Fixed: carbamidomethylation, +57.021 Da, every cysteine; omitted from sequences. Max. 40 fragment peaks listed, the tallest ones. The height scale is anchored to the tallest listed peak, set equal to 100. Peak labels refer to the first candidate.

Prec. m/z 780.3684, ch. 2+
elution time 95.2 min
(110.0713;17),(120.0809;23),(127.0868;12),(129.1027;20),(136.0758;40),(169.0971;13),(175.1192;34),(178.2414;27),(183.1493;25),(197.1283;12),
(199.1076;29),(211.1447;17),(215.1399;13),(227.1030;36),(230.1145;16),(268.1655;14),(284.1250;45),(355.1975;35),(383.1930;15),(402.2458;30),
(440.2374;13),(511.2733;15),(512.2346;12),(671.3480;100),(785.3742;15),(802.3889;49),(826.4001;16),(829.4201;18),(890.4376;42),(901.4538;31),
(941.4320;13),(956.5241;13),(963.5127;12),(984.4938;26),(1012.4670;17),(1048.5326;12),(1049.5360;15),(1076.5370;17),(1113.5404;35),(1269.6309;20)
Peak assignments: 175.1192 y1 +R | 402.2458 y3 +NI | 671.3480 y6 +PGD | 802.3889 y7 +M | 901.4538 y8 +V | 227.1030 b2 +PE | 284.1250 b3 +G | 383.1930 b4 +V | 512.2346 b5 +E | 984.4938 y9-64 | 1113.5404 y10-64 | 1269.6309 y12-64 | 199.1076 a2 | 355.1975 a4
Likeliest peptide: PEGVEM(+15.99)VMPGDNIR
Estimated confidence: confident, 99%
Other candidates: none found
Modifications: oxidation on M6
Calculated monoisotopic mass: 1558.7120 Da
Precursor mass error: +6.6 ppm
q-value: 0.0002
Measured neutral mass: 1558.722 Da
Stretches of unproven order: P1-E2, P9-D11, N12-I13

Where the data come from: Organism: Moorella thermoacetica ATCC 39073. The proteins underwent trypsin digestion. Fragment spectra were generated by HCD and measured on Orbitrap Fusion Lumos.